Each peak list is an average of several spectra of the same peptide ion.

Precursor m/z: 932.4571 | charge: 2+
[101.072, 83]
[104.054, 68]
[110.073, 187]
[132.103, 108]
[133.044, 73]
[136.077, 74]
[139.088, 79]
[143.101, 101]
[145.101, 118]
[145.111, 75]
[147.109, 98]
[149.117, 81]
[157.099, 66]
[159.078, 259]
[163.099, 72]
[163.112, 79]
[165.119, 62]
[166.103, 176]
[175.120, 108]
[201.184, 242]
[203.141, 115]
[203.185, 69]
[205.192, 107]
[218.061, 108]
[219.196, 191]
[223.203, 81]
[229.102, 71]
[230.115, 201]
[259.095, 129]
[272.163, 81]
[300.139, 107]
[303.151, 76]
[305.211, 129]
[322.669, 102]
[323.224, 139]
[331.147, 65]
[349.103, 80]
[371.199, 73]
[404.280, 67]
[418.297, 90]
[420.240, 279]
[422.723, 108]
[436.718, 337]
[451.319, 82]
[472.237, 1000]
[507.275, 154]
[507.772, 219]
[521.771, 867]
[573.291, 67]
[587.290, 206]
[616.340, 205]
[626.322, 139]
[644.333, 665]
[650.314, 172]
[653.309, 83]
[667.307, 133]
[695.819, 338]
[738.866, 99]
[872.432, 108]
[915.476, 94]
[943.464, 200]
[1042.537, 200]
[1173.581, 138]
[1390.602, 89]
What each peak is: {"immonium M": 104.054, "immonium H": 110.073, "y1": 132.103, "immonium C(cam)": 133.044, "int TG": 159.078, "y2": 203.141, "int C[Carbamidomethyl]G": 218.061, "int PM": 229.102, "int TGA": 230.115, "int GIT": 272.163, "int PMA": 300.139, "cleaved tag": 305.211, "int C[Carbamidomethyl]GI": 331.147, "int MC[Carbamidomethyl]G": 349.103, "b1": 420.240, "b2": 507.275, "b7++": 521.771, "b8++": 587.290, "a3": 616.340, "b3-H2O": 626.322, "b3": 644.333, "b9++": 667.307, "b10++": 695.819, "b5": 872.432, "a6": 915.476, "b6": 943.464, "b7": 1042.537, "b8": 1173.581}
Sequence: [iTRAQ8plex]-DSHPMAVMC[Carbamidomethyl]GITGAL (0.99)
Mods: an iTRAQ 8-plex tag on the N-terminus and carbamidomethylation on C9
Elemental formula: C71[13C]7H130N21[15N]O24S3
Monoisotopic mass: 1862.8996 Da
Matched intensity: 52%
Bonds covered: 11 of 14
Residues the ladder does not order: P4-M5, I11-G13

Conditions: The sample under study is from Escherichia coli. Acquired with HCD fragmentation.